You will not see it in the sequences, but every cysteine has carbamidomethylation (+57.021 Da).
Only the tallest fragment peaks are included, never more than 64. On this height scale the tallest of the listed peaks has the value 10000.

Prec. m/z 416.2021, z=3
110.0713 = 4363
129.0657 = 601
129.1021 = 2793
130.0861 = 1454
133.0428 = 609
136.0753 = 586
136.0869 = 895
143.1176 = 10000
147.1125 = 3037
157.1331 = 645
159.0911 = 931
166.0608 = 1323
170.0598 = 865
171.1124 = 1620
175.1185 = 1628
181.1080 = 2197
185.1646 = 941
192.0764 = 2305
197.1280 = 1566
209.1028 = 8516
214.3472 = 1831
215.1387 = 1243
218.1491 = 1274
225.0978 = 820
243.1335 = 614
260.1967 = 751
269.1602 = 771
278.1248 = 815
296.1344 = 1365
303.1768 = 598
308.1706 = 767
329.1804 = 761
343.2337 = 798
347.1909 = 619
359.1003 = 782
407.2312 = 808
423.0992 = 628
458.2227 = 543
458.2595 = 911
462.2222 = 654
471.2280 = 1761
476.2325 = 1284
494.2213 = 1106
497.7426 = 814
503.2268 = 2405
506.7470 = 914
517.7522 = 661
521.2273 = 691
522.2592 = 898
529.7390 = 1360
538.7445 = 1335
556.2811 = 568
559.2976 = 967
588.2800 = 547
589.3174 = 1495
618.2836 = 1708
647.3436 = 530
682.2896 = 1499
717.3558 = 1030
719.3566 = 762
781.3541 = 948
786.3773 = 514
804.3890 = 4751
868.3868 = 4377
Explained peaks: 147.1125 y1+ +K, 260.1967 y2+ +I, 407.2312 y3+ +M(ox), 522.2592 y4+ +D, 682.2896 y5+ +C, 781.3541 y6+ +V, 868.3868 y7+ +S, 503.2268 y8++ +H, 538.7445 y9++ +A, 588.2800 y10++ +V, 171.1124 b2+ +AV, 129.1021 y1-H2O+, 130.0861 y1-NH3+, 343.2337 y3-CH4SO+, 458.2595 y4-CH4SO+, 717.3558 y6-CH4SO+, 804.3890 y7-CH4SO+, 471.2280 y8-CH4SO++, 494.2213 y8-H2O++, 506.7470 y9-CH4SO++, 529.7390 y9-H2O++, 556.2811 y10-CH4SO++, 143.1176 a2+, 278.1248 internal AHS-H2O, 296.1344 internal AHS, 308.1706 internal VAH, 423.0992 internal CDM(ox), 110.0713 imm H, 133.0428 imm C(cam)
Potential peptides:
#1 AVAHSVCDM(ox)IK | 99%
Modified residues: oxidation on M9
Molecular formula: C51H87N15O17S2
Share of listed intensity explained: 56%
Bonds covered: 10 of 10
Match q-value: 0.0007
Neutral mass: 1245.584 Da
Order taken from the database: none

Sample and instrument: Recorded for this sample: organism: microbial mat metagenome (Epsilon- and Gammaproteobacteria); material: filamentous microbial biofilm; setting: shallow-water marine gas vent, about 3 m depth; extract: total protein, Laemmli buffer and urea, in-gel trypsin digest; method: label-free nanoLC-MS/MS, C18, Q Exactive HF, data-dependent acquisition. The proteins had been digested by trypsin.